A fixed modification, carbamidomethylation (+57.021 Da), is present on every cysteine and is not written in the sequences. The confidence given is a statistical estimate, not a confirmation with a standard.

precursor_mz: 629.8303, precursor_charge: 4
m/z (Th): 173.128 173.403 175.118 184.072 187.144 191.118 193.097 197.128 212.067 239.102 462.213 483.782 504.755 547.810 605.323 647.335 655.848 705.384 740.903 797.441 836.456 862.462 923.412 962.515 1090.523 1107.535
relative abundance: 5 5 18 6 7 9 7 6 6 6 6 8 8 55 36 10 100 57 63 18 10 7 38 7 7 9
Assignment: NNLDHSLELAVTDQLTGLHNRR
Estimated confidence: 0.90
Alternative assignments: none
Modifications: none
Molecular formula: C105H174N36O36
Monoisotopic mass: 2515.2891 Da
Precursor error: +1.2 ppm
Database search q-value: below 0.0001
Precursor neutral mass: 2515.292 Da
Peak assignments: 175.118 (y1+) | 212.067 (b2-NH3+) | 462.213 (b8++) | 483.782 (y8++) | 547.810 (y9++) | 605.323 (y10++) | 647.335 (y11-NH3++) | 655.848 (y11++) | 705.384 (y12++) | 740.903 (y13++) | 797.441 (y14++) | 836.456 (y7-NH3+) | 923.412 (b8+) | 1090.523 (b10-NH3+) | 1107.535 (b10+)

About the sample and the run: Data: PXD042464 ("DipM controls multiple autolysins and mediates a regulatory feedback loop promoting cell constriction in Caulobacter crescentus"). The sample under study is from Caulobacter vibrioides. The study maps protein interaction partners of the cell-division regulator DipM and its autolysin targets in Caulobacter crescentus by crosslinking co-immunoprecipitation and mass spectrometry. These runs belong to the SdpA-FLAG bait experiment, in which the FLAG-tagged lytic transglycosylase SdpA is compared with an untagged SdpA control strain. Recorded for this sample: strain: NA1000 derivative; material: cells; extract: anti-FLAG co-immunoprecipitation after formaldehyde crosslinking. Proteins were subjected to digestion with trypsin. Peptides were fragmented with HCD and the spectra were recorded on Q Exactive Plus.